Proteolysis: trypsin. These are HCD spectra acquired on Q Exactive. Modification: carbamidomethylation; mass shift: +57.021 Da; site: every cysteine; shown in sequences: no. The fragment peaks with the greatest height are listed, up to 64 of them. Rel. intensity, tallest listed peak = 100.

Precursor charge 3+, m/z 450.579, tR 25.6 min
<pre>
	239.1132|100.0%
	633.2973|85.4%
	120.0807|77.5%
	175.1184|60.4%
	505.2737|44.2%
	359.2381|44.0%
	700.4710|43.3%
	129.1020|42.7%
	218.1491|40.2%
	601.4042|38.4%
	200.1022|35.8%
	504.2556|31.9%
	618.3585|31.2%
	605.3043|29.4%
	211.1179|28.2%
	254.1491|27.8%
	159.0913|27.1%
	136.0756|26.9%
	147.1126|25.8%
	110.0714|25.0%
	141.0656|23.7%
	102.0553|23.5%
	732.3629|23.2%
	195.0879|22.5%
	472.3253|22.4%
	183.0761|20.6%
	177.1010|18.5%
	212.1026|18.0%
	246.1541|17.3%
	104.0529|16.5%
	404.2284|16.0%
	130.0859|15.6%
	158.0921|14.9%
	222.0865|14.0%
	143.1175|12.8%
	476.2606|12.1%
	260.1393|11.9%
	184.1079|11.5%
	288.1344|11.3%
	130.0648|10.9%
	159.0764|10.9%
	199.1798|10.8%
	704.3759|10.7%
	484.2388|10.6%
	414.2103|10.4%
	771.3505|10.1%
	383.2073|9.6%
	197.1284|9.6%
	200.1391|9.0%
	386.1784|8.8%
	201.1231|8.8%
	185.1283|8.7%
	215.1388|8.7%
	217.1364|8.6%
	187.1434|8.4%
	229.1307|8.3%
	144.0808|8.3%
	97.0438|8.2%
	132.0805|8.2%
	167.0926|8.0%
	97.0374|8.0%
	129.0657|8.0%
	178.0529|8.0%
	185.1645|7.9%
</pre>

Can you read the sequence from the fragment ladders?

The precursor appears at m/z 450.579 with charge 3+; its neutral mass is 1348.715 Da.

From the C-terminus, the y series, with water plus one proton (19.018) as its origin:
y1 147.1126: +128.0948 = K
y2 218.1491: +71.0365 = A
y3 404.2284: +186.0793 = W
y4 505.2737: +101.0453 = T
y5 618.3585: +113.0848 = L/I
Whole peptide (MH+) minus the last y ion: 731.36 = a gap, left open

Reading the b ions from the N-terminus, with a proton (1.007) as the start:
b? 504.2556: +503.2483 = a gap, left open
b? 633.2973: +129.0417 = E
b? 732.3629: +99.0656 = V

Putting the steps together: <gap 503.2483>EVLTWAK. This is not a full sequence. Each L may be isoleucine.

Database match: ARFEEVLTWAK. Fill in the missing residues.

ARFE accounts for the 503.2483 gap (calc. 503.249).
The peptide's calculated mass is 1348.714 Da.

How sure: secure
Interpreted peaks: 633.2973 b5; 120.0807 F immonium; 505.2737 y4; 129.1020 y1-H2O; 218.1491 y2; 504.2556 b4; 618.3585 y5; 605.3043 a5; 211.1179 b2-NH3; 159.0913 W immonium; 147.1126 y1; 102.0553 E immonium; 732.3629 b6; 404.2284 y3; 130.0859 y1-NH3; 476.2606 a4; 200.1391 y2-H2O; 201.1231 y2-NH3